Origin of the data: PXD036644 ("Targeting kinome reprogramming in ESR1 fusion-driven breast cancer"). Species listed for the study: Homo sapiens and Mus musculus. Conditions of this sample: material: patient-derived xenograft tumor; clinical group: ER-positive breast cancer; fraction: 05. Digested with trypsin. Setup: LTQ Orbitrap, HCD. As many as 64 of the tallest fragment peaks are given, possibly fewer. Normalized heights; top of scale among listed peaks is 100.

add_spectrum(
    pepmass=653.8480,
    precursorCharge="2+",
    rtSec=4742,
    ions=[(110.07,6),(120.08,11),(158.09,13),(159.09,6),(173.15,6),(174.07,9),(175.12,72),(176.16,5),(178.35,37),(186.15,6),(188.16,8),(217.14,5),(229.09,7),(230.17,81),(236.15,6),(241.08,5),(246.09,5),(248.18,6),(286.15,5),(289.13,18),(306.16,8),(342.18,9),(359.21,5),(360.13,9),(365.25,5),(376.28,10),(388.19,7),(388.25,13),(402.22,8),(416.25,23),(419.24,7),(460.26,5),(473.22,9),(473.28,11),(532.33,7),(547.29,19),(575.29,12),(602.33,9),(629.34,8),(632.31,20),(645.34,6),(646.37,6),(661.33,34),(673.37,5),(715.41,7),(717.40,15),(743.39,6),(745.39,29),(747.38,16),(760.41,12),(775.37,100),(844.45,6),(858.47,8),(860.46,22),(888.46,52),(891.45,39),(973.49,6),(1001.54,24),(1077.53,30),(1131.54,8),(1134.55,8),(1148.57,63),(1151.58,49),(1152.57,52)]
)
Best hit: [TMT6plex]-WMNNLLMR
Assignment confidence: 0.99
Not ruled out: -
Mods: a TMT 6/10/11-plex tag on the N-terminus
Precursor error: -5.7 ppm
Intensity explained: 57%
Cleavages seen: 7 of 7
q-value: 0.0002
Measured neutral mass: 1305.681 Da
Fragment matches: {"175.12": "y1", "306.16": "y2", "419.24": "y3", "532.33": "y4", "646.37": "y5", "760.41": "y6", "891.45": "y7", "416.25": "b1", "547.29": "b2", "661.33": "b3", "775.37": "b4", "888.46": "b5", "1001.54": "b6", "158.09": "y1-NH3", "289.13": "y2-NH3", "402.22": "y3-NH3", "629.34": "y5-NH3", "743.39": "y6-NH3", "388.25": "a1", "747.38": "a4", "860.46": "a5", "645.34": "precursor-NH3^2+", "229.09": "internal NN", "246.09": "internal MN", "342.18": "internal NNL", "360.13": "internal MNN", "473.22": "internal MNNL", "159.09": "W immonium", "230.17": "tag ion"}